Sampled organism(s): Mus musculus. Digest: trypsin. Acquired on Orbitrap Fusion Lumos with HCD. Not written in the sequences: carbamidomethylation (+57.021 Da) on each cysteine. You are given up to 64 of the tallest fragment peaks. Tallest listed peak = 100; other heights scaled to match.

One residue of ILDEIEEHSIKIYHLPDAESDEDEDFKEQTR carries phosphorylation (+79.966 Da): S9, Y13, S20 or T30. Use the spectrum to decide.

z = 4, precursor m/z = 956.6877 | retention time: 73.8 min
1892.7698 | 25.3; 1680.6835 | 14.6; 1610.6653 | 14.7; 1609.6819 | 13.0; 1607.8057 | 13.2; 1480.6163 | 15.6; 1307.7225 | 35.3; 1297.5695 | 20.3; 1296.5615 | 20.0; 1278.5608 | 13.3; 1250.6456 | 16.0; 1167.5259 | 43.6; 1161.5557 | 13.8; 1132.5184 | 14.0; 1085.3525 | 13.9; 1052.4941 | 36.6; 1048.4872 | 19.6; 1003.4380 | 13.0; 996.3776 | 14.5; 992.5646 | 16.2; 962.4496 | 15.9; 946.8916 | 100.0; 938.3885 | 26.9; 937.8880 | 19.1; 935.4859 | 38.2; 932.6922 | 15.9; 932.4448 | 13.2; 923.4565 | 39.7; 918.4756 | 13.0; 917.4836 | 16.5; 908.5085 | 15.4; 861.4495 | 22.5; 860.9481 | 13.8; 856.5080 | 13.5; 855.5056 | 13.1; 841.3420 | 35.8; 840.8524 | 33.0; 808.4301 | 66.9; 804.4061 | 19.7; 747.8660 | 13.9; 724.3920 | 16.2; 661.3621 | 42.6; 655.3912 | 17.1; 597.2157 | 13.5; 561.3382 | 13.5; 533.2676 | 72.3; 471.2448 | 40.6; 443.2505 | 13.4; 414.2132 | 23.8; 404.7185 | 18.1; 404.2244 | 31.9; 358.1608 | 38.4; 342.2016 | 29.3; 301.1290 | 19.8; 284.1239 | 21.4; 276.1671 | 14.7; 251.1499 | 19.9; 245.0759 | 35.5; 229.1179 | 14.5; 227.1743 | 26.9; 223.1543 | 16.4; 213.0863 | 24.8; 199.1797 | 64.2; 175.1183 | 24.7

Ion evidence (b14++ at 860.9481 and b15++ at 917.4836) fits S20, not Y13. y4 at 533.2676, y6 at 808.4301 and y9 at 1167.5259 can be matched with the modification on S20, but not with it on T30. A modification at S20 accounts for b14++ at 860.9481 and b15++ at 917.4836, whereas one at S9 does not. Site assignment: S20 (ILDEIEEHSIKIYHLPDAES(+79.97)DEDEDFKEQTR).

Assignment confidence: very high, 99%
Peaks accounted for:
- y16-H3PO4++, 946.8916
- y4, 533.2676
- y6, 808.4301
- a2, 199.1797
- y9, 1167.5259
- y5, 661.3621
- b4, 471.2448
- y7, 923.4565
- internal LDE, 358.1608
- y8, 1052.4941
- internal DE, 245.0759
- y14-H3PO4++, 840.8524
- y3, 404.2244
- b3, 342.2016
- b2, 227.1743
- y16-H3PO4, 1892.7698
- internal PD, 213.0863
- y1, 175.1183
- internal IYH, 414.2132
- b14++ M+1, 861.4495
- internal PDA, 284.1239
- y10 M+1, 1297.5695
- y10, 1296.5615
- internal HL, 251.1499
- internal YH, 301.1290
- b9-H2O, 1048.4872
- y6++, 404.7185
- b15++, 917.4836
- internal HL-CO, 223.1543
- y12-H3PO4, 1480.6163
- y2, 276.1671
- y14-H3PO4, 1680.6835
- internal LD, 229.1179
- b14++, 860.9481
- a4, 443.2505
- y10-H2O, 1278.5608
- y17-H3PO4++, 1003.4380